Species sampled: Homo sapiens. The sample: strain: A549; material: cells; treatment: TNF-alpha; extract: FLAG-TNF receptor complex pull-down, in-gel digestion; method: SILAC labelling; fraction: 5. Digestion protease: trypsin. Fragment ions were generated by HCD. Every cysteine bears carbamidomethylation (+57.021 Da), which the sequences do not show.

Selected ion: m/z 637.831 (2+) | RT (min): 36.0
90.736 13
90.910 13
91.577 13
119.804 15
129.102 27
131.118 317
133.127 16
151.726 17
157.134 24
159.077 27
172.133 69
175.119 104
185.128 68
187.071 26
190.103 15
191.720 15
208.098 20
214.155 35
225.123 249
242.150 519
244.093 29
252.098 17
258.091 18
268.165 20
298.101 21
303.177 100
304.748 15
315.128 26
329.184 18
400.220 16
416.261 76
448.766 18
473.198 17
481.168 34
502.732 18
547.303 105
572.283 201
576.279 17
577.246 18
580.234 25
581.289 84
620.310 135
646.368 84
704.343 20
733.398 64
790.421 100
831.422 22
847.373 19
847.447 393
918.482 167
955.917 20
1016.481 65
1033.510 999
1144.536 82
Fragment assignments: 175.119 y1 | 303.177 y2 | 416.261 y3 | 547.303 y4 | 646.368 y5 | 733.398 y6 | 790.421 y7 | 847.447 y8 | 918.482 y9 | 1033.510 y10 | 581.289 y11^2+ | 242.150 b2 | 1016.481 y10-NH3 | 1144.536 y11-NH3 | 572.283 y11-H2O^2+ | 225.123 b2-NH3 | 214.155 a2 | 329.184 a3 | 159.077 int N[Deamidated]A-CO | 187.071 int N[Deamidated]A | 244.093 int QN[Deamidated] | 315.128 int QN[Deamidated]A
Candidate peptides:
* IQN[Deamidated]AGGSVMIQR: near certain, 99%
Elemental formula: C52H91N17O18S
Observed mass: 1273.647 Da
Stretches of unproven order: none